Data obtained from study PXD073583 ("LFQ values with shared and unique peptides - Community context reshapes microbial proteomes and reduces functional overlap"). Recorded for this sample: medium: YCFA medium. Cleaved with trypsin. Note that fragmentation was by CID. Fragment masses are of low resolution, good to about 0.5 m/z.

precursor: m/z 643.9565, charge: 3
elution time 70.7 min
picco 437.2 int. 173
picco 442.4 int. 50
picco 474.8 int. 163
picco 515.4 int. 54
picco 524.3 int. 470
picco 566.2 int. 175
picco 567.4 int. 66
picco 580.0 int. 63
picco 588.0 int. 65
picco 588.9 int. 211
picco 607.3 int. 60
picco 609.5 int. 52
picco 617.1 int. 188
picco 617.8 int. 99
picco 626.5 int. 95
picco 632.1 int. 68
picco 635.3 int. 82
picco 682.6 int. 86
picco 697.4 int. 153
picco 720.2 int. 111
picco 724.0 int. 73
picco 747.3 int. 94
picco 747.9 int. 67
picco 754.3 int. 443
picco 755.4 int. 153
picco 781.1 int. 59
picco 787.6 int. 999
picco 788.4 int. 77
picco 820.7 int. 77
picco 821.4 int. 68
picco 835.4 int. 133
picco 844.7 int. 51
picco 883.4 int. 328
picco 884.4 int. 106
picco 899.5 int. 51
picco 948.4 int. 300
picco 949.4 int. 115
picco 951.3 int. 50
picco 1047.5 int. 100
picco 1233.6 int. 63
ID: TM[+15.9949]QTELDLVEGMEFDR
Estimated confidence: 0.99
Other possibilities: none
Precursor mass error: -1.0 ppm
Backbone bonds with an ion: 9 of 15
Precursor neutral mass: 1928.848 Da
Fragment ions:
ion	m/z
y3 +FDR	437.2
y4 +E	566.2
y5 +M	697.4
y6 +G	754.3
y7 +E	883.4
y7^2	442.4
b5	607.3
b6 +L	720.2
b7 +D	835.4
b8 +L	948.4
b8^2	474.8
b9 +V	1047.5
b9^2	524.3
b10^2 +E	588.9
b11 +G	1233.6
b11^2	617.1
b12^2 +M	682.6
b13^2 +E	747.3
b9-H2O^2	515.4
y4 isotope	567.4
y6 isotope	755.4
y7 isotope	884.4
b8 isotope	949.4